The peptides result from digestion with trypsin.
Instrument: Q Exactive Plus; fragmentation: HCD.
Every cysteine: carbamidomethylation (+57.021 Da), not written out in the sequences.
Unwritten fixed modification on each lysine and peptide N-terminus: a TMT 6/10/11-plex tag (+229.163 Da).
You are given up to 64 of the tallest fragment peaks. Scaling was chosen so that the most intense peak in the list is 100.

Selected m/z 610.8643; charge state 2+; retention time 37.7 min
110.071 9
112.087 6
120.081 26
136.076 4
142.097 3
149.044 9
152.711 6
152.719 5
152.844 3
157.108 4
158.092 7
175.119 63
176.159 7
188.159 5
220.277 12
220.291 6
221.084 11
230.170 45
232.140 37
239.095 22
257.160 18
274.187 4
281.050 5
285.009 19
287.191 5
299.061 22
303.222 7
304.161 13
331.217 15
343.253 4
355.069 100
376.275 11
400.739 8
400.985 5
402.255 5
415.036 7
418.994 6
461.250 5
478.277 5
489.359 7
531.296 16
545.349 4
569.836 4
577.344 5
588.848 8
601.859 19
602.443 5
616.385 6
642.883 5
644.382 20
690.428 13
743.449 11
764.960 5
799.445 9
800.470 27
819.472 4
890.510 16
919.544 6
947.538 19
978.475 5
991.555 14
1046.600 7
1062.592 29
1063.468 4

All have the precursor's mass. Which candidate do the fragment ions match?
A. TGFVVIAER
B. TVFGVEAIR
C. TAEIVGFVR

Choose C, TAEIVGFVR. Ion types: b and y; matched: 5 for A, 6 for B and 15 for C.

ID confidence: firm
Interpreted peaks: 175.119 y1+; 230.170 whole tag; 800.470 b6+; 120.081 imm F; 644.382 b4+; 601.859 precursor-H2O++; 947.538 b7+; 257.160 y2-NH3+; 890.510 y8+; 531.296 b3+; 331.217 b1+; 690.428 y6+; 743.449 b5+; 1046.600 b8+; 158.092 y1-NH3+; 303.222 a1+; 919.544 a7+; 112.087 imm R-NH3; 616.385 a4+; 402.255 b2+; 478.277 y4+; 577.344 y5+; 461.250 y4-NH3+; 819.472 y7+; 274.187 y2+; 157.108 y1-H2O+